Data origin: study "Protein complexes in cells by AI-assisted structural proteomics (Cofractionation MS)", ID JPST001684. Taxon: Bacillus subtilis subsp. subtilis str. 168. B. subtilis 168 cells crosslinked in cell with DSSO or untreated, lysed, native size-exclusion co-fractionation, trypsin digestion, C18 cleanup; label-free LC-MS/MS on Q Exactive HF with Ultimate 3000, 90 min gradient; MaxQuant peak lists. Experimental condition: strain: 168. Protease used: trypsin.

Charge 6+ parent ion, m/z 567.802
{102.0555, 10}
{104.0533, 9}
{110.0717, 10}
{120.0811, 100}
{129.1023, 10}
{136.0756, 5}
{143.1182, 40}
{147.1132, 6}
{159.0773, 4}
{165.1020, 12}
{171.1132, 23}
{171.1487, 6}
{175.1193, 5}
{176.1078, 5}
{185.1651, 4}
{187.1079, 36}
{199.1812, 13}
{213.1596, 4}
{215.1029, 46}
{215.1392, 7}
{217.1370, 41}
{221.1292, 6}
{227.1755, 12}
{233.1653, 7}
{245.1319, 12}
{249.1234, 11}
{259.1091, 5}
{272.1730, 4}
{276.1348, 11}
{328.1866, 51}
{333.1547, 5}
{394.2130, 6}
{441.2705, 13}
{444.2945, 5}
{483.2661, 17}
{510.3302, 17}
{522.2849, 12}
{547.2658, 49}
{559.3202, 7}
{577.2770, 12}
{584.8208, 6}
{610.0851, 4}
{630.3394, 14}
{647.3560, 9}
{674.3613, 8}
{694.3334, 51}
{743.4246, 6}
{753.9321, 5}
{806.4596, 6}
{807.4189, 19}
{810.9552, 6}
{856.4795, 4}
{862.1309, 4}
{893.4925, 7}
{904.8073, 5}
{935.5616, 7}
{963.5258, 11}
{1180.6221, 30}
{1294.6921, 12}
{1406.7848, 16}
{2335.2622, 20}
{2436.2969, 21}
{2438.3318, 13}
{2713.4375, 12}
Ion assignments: 175.1193 is y1 +R, 522.2849 is y9++, 1180.6221 is y10 +H, 394.2130 is y10+++, 647.3560 is y11++ +I, 1406.7848 is y12 +L, 810.9552 is y14++ +DV, 2335.2622 is y20, 2436.2969 is y21 +T, 904.8073 is y23+++ +EF, 245.1319 is b2 +MI, 577.2770 is b5 +FQG, 217.1370 is a2, 328.1866 is internal-DVL, 333.1547 is internal-FQG, 441.2705 is internal-DVLI, 102.0555 is Imm-E, 104.0533 is Imm-M, 110.0717 is Imm-H, 120.0811 is Imm-F
Suggested sequence: MIFQGIEFTGERPFKDVLIHGLIRDEQGR - 0.90
Bonds covered: 11 of 28; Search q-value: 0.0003